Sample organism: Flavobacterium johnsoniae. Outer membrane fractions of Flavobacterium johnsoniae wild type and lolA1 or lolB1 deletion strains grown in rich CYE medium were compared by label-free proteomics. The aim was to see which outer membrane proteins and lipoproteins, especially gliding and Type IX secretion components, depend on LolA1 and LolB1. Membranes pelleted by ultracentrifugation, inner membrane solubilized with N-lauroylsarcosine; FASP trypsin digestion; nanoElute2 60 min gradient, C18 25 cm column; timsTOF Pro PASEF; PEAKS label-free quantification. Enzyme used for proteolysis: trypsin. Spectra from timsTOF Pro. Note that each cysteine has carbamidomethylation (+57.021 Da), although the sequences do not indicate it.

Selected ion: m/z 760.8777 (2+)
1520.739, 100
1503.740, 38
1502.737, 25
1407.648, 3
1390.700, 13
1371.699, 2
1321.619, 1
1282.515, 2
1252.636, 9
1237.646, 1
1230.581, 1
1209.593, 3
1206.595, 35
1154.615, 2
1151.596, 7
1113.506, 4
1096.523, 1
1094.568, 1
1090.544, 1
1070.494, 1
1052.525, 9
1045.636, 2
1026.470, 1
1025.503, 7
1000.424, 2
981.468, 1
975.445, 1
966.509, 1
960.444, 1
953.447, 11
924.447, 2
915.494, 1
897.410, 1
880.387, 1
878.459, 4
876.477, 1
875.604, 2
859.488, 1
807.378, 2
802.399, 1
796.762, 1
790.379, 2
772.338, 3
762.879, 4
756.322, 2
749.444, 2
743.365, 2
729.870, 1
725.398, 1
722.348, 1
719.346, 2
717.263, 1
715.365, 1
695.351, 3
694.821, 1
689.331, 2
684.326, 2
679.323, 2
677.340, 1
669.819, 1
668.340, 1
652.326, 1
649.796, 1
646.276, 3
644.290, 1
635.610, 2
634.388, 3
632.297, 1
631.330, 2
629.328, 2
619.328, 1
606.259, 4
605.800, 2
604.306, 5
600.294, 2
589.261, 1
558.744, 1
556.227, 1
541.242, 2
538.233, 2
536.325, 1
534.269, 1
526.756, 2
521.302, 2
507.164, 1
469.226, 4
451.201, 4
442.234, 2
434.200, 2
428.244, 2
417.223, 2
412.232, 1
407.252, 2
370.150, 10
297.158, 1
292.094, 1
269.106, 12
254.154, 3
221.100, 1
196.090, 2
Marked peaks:
* 269.106 = b2
* 370.150 = b3
* 469.226 = b4
* 521.302 = y4
* 634.388 = y5
* 695.351 = y12++
* 772.338 = b7
* 878.459 = y7
* 1000.424 = b9
* 1052.525 = y9
* 1151.596 = y10
* 1252.636 = y11
* 1371.699 = y12-H2O
* 1520.739 = precursor
First choice: MHTVSSEDLNLFK
P(correct): 0.99
Next best: none
Chemical formula: C66H105N17O22S; Error: +4.4 ppm; Intensity explained: 39%; Bonds covered: 8 of 12; From protein: Cytokinin riboside 5'-monophosphate phosphoribohydrolase (Fjoh_4510, A5FBB5); Protein positions: 205-217; Taxon: Flavobacterium johnsoniae